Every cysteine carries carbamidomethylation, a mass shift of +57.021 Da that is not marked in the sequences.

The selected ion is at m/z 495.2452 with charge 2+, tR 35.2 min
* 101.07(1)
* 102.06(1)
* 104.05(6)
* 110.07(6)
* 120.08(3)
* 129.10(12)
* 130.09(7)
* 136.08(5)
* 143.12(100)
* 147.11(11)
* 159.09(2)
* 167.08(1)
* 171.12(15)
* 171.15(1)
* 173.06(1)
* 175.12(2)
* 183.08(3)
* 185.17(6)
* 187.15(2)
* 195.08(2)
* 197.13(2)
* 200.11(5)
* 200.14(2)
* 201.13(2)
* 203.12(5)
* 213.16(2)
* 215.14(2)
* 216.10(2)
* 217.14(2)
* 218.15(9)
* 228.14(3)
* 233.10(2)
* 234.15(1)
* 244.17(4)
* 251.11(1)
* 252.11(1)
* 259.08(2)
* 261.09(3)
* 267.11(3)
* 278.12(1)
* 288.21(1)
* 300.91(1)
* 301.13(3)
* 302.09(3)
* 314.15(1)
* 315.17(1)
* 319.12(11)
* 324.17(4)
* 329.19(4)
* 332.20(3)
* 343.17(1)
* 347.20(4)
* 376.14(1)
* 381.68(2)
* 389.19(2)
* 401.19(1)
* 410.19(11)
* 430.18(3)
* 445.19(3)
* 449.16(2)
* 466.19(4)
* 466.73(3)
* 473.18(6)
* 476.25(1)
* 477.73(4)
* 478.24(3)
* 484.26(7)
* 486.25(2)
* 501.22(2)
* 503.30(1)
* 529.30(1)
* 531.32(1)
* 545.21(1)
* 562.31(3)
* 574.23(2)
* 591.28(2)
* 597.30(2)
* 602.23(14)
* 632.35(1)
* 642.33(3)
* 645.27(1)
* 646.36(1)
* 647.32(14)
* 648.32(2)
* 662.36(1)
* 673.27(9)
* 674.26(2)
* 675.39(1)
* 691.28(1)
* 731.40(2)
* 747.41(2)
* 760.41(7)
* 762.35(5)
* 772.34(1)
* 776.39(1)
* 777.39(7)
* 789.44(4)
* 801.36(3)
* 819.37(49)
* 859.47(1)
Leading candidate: GIGDYHEAK
P(correct): 99%
Modifications: none | Intensity explained: 63% | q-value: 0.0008 | Neutral mass: 988.476 Da | Cleavage: one end was not made by the enzyme | Order taken from the database: none
Labelled peaks: 143.12 [a2+], 819.37 [y7+], 171.12 [b2+], 647.32 [y5+], 129.10 [y1-H2O+], 147.11 [y1+], 410.19 [y7++], 218.15 [y2+], 484.26 [y4+], 130.09 [y1-NH3+], 473.18 [internal-GDYH], 110.07 [imm. H], 136.08 [imm. Y], 762.35 [y6+], 324.17 [y5++], 347.20 [y3+], 329.19 [y3-H2O+], 267.11 [internal-HE], 466.73 [y8++], 430.18 [internal-YHE], 801.36 [y7-H2O+], 228.14 [b3+], 301.13 [internal-YH], 201.13 [y2-NH3+], 501.22 [internal-YHEA], 200.14 [a3+], 381.68 [y6++], 102.06 [imm. E], 173.06 [internal-GD], 545.21 [internal-DYHE], 315.17 [a4+], 401.19 [y7-H2O++], 772.34 [b7+], 343.17 [b4+]

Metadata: Sample details: material: bacterial cells; medium: meat simulation medium; time: exponential growth phase. Enzymatic digestion was performed using trypsin. Fragmentation was carried out by HCD, with Q Exactive HF-X as the instrument.